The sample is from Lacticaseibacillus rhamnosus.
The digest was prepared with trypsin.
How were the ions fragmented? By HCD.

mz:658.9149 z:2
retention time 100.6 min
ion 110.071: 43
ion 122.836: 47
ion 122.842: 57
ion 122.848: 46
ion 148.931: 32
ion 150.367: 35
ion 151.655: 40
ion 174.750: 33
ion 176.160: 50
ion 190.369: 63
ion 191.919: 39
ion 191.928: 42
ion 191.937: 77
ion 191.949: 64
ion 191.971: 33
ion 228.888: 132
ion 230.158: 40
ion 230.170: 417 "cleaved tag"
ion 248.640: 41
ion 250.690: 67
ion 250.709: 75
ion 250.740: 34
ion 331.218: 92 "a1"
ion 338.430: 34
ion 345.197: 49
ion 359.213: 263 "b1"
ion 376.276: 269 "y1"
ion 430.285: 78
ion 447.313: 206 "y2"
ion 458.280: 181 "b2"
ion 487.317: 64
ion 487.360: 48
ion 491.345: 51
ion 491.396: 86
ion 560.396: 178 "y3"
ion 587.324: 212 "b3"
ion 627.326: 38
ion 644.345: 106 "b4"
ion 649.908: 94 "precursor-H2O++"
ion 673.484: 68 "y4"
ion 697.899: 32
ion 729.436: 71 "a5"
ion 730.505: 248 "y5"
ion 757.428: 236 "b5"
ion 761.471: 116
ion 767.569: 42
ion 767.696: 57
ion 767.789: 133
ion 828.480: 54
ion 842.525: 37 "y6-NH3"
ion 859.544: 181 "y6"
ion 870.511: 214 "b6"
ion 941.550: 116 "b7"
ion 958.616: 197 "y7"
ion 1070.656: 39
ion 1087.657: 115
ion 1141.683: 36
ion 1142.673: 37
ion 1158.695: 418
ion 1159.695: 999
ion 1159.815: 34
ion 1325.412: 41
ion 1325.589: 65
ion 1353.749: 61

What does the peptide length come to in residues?
8 residues in total.

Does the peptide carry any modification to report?
Yes, this peptide has a TMT 6/10/11-plex tag on the N-terminus and a TMT 6/10/11-plex tag on K8.

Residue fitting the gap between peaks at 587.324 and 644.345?
The gap equals 57.021 and corresponds to glycine (G), which has a residue mass of 57.021.

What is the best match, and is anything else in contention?
[TMT6plex]-EVEGLLAK[TMT6plex]
Est. probability: 99%
Other candidates: none close

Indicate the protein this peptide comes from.
DUF948 domain-containing protein (HWN39_02545, A0A7Y7QE34), residues 60 to 67; the same sequence is also encoded elsewhere (other genes: 2).

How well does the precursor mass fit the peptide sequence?
We calculate m/z 658.9131, so the error is +2.7 ppm.

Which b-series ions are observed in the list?
b1, b2, b3, b4, b5, b6 and b7.

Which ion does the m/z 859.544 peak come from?
m/z 859.544 is labelled y6, which refers to the last 6 residues (EGLLAK), charge 1+.